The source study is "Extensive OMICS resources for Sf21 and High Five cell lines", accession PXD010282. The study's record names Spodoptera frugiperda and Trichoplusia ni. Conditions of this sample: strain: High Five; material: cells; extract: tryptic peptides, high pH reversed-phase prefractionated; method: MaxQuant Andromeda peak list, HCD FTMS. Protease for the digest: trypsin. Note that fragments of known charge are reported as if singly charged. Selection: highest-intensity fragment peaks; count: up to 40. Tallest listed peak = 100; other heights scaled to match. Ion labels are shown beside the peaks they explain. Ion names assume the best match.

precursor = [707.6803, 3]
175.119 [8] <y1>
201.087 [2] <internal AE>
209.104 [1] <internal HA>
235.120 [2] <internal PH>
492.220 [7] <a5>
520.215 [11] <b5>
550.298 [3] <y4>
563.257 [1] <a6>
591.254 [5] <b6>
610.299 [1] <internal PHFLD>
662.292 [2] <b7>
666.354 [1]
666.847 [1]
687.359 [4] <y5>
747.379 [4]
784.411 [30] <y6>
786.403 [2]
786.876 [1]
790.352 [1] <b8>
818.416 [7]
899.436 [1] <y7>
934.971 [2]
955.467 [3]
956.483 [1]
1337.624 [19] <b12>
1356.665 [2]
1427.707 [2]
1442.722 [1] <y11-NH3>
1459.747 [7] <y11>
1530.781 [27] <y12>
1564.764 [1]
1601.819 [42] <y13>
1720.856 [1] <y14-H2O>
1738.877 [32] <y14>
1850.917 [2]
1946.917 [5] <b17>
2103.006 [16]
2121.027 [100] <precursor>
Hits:
1. (-17.03)-QAAEHAAQYLRDPHFLDR [99%]
Calculated mass: 2120.0188 Da; Matched intensity: 88%; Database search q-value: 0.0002; Neutral mass: 2120.019 Da; Residues whose order the peaks leave open: Q1-E4, Y9-R11, F15-D17